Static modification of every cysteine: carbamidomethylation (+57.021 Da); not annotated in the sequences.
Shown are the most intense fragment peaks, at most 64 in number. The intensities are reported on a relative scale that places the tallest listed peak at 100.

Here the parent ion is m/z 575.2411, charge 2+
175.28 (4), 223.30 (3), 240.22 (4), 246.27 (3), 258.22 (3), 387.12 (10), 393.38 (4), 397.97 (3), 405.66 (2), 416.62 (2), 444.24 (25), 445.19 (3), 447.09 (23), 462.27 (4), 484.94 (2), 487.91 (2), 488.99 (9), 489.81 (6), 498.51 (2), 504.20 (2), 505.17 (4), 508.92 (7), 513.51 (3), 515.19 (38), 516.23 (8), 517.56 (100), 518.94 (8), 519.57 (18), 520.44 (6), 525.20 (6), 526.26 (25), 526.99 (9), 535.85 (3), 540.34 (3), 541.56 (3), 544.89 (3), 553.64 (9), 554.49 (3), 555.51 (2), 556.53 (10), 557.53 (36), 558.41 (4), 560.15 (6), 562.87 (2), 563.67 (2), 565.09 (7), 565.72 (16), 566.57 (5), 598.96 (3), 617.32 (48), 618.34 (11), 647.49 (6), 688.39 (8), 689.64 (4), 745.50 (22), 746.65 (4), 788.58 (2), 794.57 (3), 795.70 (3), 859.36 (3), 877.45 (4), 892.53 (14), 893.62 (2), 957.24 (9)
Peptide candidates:
1) EQFGAGS(+79.97)FAR, 0.99
PTMs: phosphorylation on S7 | Chemical formula: C47H69N14O18P | Monoisotopic mass: 1148.4652 Da | Cleavages seen: 7 of 9 | Source protein: Mechanosensitive ion channel protein 9 (MSL9, Q84M97) | Species: Arabidopsis thaliana | Observed mass: 1148.468 Da
Peaks accounted for:
175.28  y1
240.22  b2-H2O
246.27  y2
258.22  b2
387.12  b3-H2O
393.38  y3
444.24  b4-H2O
447.09  y8++
515.19  b5-H2O
519.57  y5-H3PO4
520.44  y5-H3PO4 isotope
526.26  p-H3PO4++
617.32  y5
618.34  y5 isotope
647.49  y7-H3PO4
688.39  y6
745.50  y7
746.65  y7 isotope
794.57  y8-H3PO4
877.45  b9-H3PO4
892.53  y8
893.62  y8 isotope

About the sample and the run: Sample: Arabidopsis thaliana. Sample conditions: strain: Columbia-0; genotype: wild type; time: 10 d growth, 5 min treatment; medium: modified Murashige and Skoog liquid medium with 1% sucrose; extract: soluble fraction, phosphopeptides enriched by TiO2; fraction: SCX fraction 5. The spectra were recorded on LTQ Orbitrap. Fragment tolerance: 0.5 m/z.